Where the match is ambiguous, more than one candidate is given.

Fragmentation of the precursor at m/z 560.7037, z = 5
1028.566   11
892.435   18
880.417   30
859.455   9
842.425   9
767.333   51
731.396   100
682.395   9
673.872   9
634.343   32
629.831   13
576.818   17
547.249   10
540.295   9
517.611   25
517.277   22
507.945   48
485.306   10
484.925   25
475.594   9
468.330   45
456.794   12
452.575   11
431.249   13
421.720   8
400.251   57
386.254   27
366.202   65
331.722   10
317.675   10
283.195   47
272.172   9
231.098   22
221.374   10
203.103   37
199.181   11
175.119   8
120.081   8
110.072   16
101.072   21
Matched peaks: 175.119 is y1 +R, 272.172 is y2 +P, 634.343 is y5 +PQH, 317.675 is y5^2, 731.396 is y6 +P, 366.202 is y6^2, 859.455 is y7 +Q, 576.818 is y10^2 +PPV, 673.872 is y12^2 +PP, 540.295 is y24^5, 231.098 is b2 +TE, 629.831 is b11^2, 452.575 is b12^3 +P, 484.925 is b13^3 +P, 517.277 is b14^3 +P, 842.425 is y7-NH3, 421.720 is y7-NH3^2, 203.103 is a2, 101.072 is imm Q, 110.072 is imm H, 517.611 is b14^3 13C
Call: TEEQGIPRPLHPPPPPPVQPPQHPR picked at isotope +1 (prob. 0.90)
Elemental formula: C127H196N38O34 | Monoisotopic mass: 2797.4776 Da | Bonds covered: 12 of 24 | Source protein: Apoptotic chromatin condensation inducer in the nucleus (ACIN1, Q9UKV3) | Location: 1108-1132 | Organism: Homo sapiens
Another precursor seems to contribute: RIVVPPHLGYGEEGR (3+, m/z 560.31): 468.330 is b4, 547.249 is y5, 767.333 is y7, 880.417 is y8

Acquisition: The sample was prepared from Homo sapiens. Protease used: trypsin. The fragments were produced by HCD.